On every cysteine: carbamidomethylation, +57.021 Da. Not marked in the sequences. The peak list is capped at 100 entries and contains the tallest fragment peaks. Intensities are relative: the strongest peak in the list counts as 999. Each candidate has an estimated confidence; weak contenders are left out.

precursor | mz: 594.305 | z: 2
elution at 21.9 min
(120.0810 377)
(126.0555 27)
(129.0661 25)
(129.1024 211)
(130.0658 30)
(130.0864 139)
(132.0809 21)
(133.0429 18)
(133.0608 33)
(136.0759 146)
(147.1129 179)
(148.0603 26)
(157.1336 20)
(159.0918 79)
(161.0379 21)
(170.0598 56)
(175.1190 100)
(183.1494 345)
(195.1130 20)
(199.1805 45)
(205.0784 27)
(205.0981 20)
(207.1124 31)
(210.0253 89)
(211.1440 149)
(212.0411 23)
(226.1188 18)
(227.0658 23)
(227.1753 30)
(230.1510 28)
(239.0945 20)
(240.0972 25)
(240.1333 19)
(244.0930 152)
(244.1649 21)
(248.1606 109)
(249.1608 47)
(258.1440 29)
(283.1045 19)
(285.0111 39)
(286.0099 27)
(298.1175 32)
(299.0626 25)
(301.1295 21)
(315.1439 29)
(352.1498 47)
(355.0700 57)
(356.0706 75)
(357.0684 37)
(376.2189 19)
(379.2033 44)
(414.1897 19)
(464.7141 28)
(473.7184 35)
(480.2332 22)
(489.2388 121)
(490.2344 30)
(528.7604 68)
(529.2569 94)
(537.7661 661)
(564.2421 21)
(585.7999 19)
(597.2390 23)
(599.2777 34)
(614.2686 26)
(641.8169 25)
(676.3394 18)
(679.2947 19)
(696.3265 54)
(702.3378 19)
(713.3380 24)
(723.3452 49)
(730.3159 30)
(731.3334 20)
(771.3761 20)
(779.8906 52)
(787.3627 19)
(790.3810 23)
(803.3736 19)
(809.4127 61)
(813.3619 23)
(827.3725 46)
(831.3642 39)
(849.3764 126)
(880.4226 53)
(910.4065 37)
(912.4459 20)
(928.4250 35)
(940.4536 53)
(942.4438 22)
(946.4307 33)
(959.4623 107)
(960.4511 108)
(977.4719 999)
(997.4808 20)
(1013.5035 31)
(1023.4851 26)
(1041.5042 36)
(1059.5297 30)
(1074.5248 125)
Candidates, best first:
1) LPPSREEMTK [fairly confident]
Mods: none; Formula: C50H86N14O17S; Monoisotopic mass: 1186.6016 Da; Matched intensity: 58%; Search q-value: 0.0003; Termini: one end was not made by the enzyme; Residues whose order the peaks leave open: S4-E7
Fragment matches: y1 = 147.1129, y2 = 248.1606, y3 = 379.2033, y7 = 880.4226, y8 = 977.4719, y8^2+ = 489.2388, y9 = 1074.5248, y9^2+ = 537.7661, b2 = 211.1440, b7 = 809.4127, b8 = 940.4536, b9 = 1041.5042, y1-H2O = 129.1024, y1-NH3 = 130.0864, y2-H2O = 230.1510, y4-H2O = 490.2344, y8-H2O = 959.4623, y8-NH3 = 960.4511, y8-H2O^2+ = 480.2332, y9-H2O^2+ = 528.7604, y9-NH3^2+ = 529.2569, b9-H2O = 1023.4851, a2 = 183.1494, a9 = 1013.5035, precursor-NH3^2+ = 585.7999, internal-PP = 195.1130, internal-PSREE = 599.2777, internal-PPSREE = 696.3265, internal-PSREEM = 730.3159

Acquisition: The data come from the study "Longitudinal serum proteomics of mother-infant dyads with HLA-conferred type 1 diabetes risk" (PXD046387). This sample is of Homo sapiens origin. Serum proteomes were profiled longitudinally in mother-infant dyads with HLA-conferred type 1 diabetes susceptibility, where infants were weaned to extensively hydrolyzed or regular infant formula. Maternal samples were taken in pregnancy, at delivery and postpartum, and infant samples from cord blood onward, to study feeding effects, dyad correlations and perinatal and age-related changes. Experimental condition: material: cord blood serum; clinical group: HLA-conferred type 1 diabetes risk; time: birth. Proteolysis was carried out with trypsin. The instrument was Q Exactive HF, and the fragmentation method was HCD.